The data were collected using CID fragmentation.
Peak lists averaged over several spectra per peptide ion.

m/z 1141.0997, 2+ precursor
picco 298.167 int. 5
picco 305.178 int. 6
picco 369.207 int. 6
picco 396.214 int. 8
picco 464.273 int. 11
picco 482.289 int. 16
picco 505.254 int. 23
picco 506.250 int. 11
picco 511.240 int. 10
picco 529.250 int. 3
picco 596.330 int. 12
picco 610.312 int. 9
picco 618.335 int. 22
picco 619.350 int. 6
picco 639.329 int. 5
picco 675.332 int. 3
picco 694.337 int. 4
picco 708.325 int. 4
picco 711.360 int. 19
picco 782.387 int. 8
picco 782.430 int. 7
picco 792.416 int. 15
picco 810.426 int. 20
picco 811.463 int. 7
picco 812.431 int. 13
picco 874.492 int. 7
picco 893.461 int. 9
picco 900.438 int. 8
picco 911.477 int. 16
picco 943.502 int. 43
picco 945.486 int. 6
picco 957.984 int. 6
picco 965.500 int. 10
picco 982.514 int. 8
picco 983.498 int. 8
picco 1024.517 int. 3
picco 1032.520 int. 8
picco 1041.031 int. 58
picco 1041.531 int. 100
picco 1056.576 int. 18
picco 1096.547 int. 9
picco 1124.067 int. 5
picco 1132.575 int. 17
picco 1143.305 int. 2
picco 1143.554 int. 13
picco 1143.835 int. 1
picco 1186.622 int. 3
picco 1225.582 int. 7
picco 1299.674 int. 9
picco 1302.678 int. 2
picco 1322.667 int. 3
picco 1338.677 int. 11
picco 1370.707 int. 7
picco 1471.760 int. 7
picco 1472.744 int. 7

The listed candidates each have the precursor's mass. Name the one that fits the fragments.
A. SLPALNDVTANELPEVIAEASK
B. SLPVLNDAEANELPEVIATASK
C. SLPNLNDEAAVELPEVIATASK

A fits best.

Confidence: near certain
Peak assignments: [(298.167, "b3"), (305.178, "y3"), (369.207, "b4"), (396.214, "int(PALN)"), (464.273, "b5-H2O"), (482.289, "b5"), (505.254, "y5"), (506.250, "y5 13C"), (511.240, "int(PALND)"), (596.330, "b6"), (610.312, "int(PALNDV)"), (618.335, "y6"), (639.329, "int(PEVIAE)"), (694.337, "b7-NH3"), (711.360, "b7"), (782.430, "a8"), (792.416, "b8-H2O"), (810.426, "b8"), (893.461, "b9-H2O"), (900.438, "y17++"), (911.477, "b9"), (943.502, "y9"), (965.500, "b10-NH3"), (982.514, "b10"), (983.498, "y19-H2O++"), (1032.520, "y20-NH3++"), (1041.031, "y20++"), (1041.531, "y20++ 13C"), (1056.576, "y10"), (1096.547, "b11"), (1132.575, "precursor-NH3++"), (1225.582, "b12"), (1299.674, "y12"), (1338.677, "b13"), (1370.707, "y13"), (1471.760, "y14"), (1472.744, "y14 13C")]